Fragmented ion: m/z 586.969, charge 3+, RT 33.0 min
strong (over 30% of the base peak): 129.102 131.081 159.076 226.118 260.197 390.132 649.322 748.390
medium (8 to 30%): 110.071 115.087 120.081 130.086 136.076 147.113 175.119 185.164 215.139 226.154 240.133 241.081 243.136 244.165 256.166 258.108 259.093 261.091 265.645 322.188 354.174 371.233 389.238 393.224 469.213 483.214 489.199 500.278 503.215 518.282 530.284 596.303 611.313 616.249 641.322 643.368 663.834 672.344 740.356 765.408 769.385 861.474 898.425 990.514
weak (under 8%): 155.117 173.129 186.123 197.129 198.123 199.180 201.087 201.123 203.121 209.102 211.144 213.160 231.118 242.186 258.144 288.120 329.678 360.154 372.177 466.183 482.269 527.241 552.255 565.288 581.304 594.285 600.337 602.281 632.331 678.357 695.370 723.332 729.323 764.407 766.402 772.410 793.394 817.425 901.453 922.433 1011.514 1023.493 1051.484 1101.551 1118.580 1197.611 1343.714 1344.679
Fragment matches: 147.113 is y1 +K; 260.197 is y2 +L; 389.238 is y3 +E; 518.282 is y4 +E; 649.322 is y5 +M; 748.390 is y6 +V; 861.474 is y7 +L; 990.514 is y8 +E; 1118.580 is y9 +Q; 672.344 is y11++ +PQ; 159.076 is b2 +SA; 288.120 is b3 +E; 641.322 is b6 +KPQ; 769.385 is b7 +Q; 898.425 is b8 +E; 1011.514 is b9 +L; 129.102 is y1-H2O; 130.086 is y1-NH3; 242.186 is y2-H2O; 371.233 is y3-H2O; 500.278 is y4-H2O; 1101.551 is y9-NH3; 663.834 is y11-NH3++; 131.081 is a2; 581.304 is p-NH3+++; 354.174 is internal PQQ; 372.177 is internal EEL; 390.132 is internal MEE; 482.269 is internal KPQQ; 489.199 is internal VMEE; 503.215 is internal MEEL; 596.303 is internal PQQEL; 695.370 is internal PQQELV
First choice: SAEKPQQELVMEELK 99%
Modifications: none
Formula: C75H127N19O27S
Calculated monoisotopic mass: 1757.8870 Da
Backbone bonds with an ion: 12 of 14
Observed mass: 1757.885 Da
Residues whose order the peaks leave open: S1-A2, P5-Q6
Another precursor seems to contribute: EGSGRMLQEEIHAFR/3 at m/z 587.29, with 175.119 is y1; 322.188 is y2; 393.224 is y3; 530.284 is y4; 643.368 is y5; 772.410 is y6; 901.453 is y7

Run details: Sample conditions: run type: standard. Which fragmentation method? HCD. No biological sample was used; the peptides were synthesised.